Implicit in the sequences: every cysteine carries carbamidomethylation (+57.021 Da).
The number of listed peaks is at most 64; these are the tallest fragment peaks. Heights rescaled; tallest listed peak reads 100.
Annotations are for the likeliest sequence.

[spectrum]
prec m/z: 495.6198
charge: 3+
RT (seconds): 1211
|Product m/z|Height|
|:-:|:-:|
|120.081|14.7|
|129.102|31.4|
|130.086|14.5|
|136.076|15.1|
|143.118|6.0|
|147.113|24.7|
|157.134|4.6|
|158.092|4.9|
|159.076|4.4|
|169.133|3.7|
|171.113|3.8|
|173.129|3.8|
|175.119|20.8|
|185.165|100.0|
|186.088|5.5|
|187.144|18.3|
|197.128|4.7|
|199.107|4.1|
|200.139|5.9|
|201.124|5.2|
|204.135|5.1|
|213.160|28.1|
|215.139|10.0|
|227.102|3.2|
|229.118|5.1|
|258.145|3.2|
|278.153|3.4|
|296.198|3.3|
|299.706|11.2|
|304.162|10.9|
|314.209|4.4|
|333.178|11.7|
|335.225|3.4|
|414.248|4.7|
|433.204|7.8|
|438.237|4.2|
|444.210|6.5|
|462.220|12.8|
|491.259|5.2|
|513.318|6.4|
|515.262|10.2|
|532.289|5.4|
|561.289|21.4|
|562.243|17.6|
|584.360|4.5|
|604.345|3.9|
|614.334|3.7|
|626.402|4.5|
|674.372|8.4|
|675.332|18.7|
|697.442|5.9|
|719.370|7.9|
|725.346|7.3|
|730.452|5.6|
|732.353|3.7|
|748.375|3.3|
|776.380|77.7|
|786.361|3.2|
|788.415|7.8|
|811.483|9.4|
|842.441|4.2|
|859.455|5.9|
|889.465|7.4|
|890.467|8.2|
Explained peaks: {"129.10": "y1-H2O", "130.09": "y1-NH3", "147.11": "y1", "258.15": "y2-H2O", "333.18": "y3", "414.25": "b3", "444.21": "y4-H2O", "462.22": "y4", "513.32": "b4", "561.29": "y5", "626.40": "b5", "674.37": "y6", "697.44": "b6", "788.42": "y7", "811.48": "b7", "859.46": "y8"}
Call: RKEVLANIVEGEK
Est. probability: 0.99
Also possible: -
Modifications: none | Chemical formula: C64H113N19O21 | Calculated monoisotopic mass: 1483.8358 Da | Bonds covered: 9 of 12 | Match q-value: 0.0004 | Order not shown by the fragments: R1-E3, G11-E12

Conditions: Protease for the digest: trypsin. MS/MS on Q Exactive HF, fragmentation by HCD.